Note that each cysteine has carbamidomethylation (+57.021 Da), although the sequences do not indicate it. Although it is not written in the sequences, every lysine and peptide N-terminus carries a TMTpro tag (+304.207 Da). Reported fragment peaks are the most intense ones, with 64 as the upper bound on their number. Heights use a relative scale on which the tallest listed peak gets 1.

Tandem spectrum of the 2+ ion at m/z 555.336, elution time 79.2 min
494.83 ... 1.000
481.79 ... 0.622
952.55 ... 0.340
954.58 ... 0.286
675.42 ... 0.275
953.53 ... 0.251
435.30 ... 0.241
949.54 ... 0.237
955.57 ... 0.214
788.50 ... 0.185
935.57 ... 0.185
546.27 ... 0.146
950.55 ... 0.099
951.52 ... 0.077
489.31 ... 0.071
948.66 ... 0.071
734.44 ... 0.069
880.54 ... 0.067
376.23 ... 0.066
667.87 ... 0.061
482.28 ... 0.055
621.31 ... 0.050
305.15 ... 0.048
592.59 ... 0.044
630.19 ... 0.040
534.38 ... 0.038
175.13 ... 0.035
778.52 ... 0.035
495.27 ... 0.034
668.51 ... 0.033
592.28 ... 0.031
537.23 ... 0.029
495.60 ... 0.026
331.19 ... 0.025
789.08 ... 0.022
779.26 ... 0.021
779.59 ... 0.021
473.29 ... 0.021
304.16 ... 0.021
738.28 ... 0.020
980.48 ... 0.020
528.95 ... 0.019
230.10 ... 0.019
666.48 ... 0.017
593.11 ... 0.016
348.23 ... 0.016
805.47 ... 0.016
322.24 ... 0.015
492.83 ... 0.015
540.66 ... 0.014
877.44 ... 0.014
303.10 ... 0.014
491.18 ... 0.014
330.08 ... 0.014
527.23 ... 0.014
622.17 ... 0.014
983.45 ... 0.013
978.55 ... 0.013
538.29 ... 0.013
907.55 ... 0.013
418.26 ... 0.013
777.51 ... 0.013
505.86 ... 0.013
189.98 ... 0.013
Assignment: AIGELFR
ID confidence: very high, 99%
Alternative assignments: none close
PTMs: only the fixed ones
Molecular formula: C45[13C]7H85N11[15N]2O13
Calculated monoisotopic mass: 1108.6565 Da
Share of listed intensity explained: 23%
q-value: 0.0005
Stretches of unproven order: G3-E4
Fragment assignments:
175.13 → y1
304.16 → y2-H2O
305.15 → y2-NH3
322.24 → y2
376.23 → b1
435.30 → y3
489.31 → b2
621.31 → y5
622.17 → y5 isotope
675.42 → b4
734.44 → y6
788.50 → b5
935.57 → b6

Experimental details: Organism of origin: Streptomyces formicae. The sample: material: whole-cell biomass; medium: SFM agar; time: 5 days growth. The protease used was trypsin. Instrument: Orbitrap Eclipse, CID. Fragment masses are of low resolution, good to about 0.5 m/z.